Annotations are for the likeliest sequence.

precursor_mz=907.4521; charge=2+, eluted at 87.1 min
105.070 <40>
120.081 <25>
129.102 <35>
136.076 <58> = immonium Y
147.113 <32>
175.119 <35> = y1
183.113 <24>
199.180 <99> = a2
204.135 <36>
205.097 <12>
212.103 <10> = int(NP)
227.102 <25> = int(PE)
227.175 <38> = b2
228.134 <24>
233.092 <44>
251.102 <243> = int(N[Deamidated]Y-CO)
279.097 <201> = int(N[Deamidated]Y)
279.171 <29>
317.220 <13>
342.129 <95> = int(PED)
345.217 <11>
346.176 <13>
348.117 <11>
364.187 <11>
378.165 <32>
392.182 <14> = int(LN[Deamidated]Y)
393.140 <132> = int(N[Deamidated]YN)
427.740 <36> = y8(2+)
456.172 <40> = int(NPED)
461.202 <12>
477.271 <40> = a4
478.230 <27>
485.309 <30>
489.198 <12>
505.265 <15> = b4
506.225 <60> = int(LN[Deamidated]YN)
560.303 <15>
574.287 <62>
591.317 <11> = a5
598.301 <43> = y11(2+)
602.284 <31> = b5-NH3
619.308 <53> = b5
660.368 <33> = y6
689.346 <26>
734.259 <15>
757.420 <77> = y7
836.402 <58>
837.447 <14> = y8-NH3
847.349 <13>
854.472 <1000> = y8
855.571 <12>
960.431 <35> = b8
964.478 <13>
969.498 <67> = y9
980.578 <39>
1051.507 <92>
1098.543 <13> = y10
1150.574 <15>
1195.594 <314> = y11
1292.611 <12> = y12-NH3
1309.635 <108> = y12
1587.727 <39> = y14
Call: LLN[Deamidated]YNPEDPPGSEVLR
Chance of being right: 0.99
Mods: deamidation on N3
Chemical formula: C80H124N20O28
Calculated monoisotopic mass: 1812.8894 Da
Precursor error: +0.1 ppm
Share of listed intensity explained: 78%
Bond coverage: 9 of 15
From protein: Serum paraoxonase/lactonase 3 (PON3, Q15166)
Taxon: Homo sapiens
Precursor neutral mass: 1812.890 Da

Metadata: The biological source of the sample is Homo sapiens. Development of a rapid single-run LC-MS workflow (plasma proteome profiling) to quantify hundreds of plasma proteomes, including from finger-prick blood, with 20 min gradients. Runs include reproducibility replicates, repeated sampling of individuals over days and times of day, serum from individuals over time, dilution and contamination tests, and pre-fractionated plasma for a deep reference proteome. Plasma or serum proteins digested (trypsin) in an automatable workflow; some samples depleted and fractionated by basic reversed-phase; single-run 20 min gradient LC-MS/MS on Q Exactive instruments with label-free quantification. Conditions of this sample: extract: depleted plasma, basic reversed-phase peptide fraction; fraction: 6. Digestion was done with trypsin. Fragmentation mode: HCD.